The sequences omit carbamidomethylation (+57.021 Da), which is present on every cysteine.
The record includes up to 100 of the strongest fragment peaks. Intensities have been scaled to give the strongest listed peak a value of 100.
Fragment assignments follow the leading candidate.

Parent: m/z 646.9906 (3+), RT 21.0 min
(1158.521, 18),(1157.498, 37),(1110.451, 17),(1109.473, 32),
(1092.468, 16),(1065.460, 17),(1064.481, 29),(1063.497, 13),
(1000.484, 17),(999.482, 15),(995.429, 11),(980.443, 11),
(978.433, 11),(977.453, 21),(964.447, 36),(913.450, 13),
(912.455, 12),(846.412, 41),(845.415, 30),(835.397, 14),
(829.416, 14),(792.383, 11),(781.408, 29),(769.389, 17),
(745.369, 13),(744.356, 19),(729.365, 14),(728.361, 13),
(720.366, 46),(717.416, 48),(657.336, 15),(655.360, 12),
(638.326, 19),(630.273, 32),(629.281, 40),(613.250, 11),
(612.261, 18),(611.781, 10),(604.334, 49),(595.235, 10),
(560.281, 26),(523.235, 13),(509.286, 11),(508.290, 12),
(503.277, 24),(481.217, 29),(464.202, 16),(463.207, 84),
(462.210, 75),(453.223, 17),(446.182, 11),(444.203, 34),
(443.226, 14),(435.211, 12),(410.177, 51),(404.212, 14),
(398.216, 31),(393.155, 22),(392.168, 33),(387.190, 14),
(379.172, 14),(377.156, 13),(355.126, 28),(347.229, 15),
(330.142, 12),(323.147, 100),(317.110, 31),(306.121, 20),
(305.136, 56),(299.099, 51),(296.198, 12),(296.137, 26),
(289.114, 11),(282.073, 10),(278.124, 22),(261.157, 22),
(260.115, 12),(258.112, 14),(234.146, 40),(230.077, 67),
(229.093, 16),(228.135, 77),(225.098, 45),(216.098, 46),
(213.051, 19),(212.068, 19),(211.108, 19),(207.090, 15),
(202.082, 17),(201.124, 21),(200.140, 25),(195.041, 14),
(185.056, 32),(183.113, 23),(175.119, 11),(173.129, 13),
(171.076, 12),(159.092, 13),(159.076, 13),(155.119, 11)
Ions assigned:
ion	m/z
y3+ +QEK	404.212
y4+ +V	503.277
y5+ +T	604.334
y6+ +L	717.416
b2+ +TN	216.098
b3+ +N	330.142
b9+	995.429
b10+ +N	1109.473
b11++ +I	611.781
y3-NH3+	387.190
Putative peptide: TNNVHEQDGNILTVQEK
Confidence: 90%
Other contenders: none in contention
Elemental formula: C80H131N25O31 | Error: +2.9 ppm | Intensity explained: 11% | Bond coverage: 8 of 16 | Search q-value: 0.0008

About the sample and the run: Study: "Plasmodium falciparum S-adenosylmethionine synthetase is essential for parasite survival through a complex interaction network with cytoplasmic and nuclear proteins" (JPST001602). Experimental condition: organism: Plasmodium falciparum; strain: NF54; extract: streptavidin pull-down of biotinylated proteins; method: nanoLC-MS/MS Orbitrap Exploris 480 DDA positive mode. Enzymatic digestion was performed using trypsin. Fragmentation = HCD.